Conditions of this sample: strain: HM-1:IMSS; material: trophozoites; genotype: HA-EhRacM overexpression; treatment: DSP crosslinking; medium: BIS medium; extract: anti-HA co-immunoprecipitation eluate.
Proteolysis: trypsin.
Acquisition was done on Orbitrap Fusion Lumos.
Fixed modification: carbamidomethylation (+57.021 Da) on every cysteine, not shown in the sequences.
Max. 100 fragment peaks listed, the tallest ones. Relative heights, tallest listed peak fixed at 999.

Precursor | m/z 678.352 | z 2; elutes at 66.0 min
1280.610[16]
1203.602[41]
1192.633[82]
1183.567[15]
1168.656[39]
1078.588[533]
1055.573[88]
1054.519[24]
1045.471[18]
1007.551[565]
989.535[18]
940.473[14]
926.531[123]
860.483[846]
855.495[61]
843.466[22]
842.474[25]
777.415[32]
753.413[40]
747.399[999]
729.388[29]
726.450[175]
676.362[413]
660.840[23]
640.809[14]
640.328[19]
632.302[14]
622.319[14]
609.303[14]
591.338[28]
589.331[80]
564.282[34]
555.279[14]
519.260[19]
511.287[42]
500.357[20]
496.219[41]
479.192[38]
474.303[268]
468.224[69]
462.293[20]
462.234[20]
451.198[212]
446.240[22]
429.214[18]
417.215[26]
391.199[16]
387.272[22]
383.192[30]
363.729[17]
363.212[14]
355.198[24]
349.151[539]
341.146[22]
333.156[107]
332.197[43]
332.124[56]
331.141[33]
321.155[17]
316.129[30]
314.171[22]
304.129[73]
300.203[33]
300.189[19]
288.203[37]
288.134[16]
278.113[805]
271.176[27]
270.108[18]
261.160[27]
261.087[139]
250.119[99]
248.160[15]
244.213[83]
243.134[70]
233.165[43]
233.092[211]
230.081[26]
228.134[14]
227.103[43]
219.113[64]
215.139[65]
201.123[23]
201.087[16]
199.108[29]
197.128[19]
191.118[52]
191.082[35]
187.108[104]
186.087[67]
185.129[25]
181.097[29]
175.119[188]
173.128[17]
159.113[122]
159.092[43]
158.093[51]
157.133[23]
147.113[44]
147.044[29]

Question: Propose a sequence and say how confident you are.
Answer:
* YNAFLASDSVLR - 0.99

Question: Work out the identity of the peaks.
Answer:
int(LA-CO)	157.133
y1-NH3	158.093
y1	175.119
int(LA)	185.129
int(NA)	186.087
int(AF-CO)	191.118
int(AF)	219.113
int(FL-CO)	233.165
a2	250.119
b2-NH3	261.087
int(FL)	261.160
y2-NH3	271.176
b2	278.113
y2	288.203
a3	321.155
b3-H2O	331.141
b3-NH3	332.124
int(AFL)	332.197
int(NAF)	333.156
b3	349.151
y3	387.272
int(NAFL)	446.240
a4	468.224
y4	474.303
b4-NH3	479.192
b4	496.219
y5	589.331
b5	609.303
y6	676.362
y7-H2O	729.388
y7	747.399
y8-H2O	842.474
y8	860.483
y9-H2O	989.535
y9	1007.551
y10	1078.588
y11	1192.633
Likely interfering peptide: SVLEAEPELVIR, charge 2, m/z 677.88; its peaks: b2 187.108, b3 300.189, y4 500.357, y6 726.450, y7 855.495, y8 926.531, y9 1055.573, y10 1168.656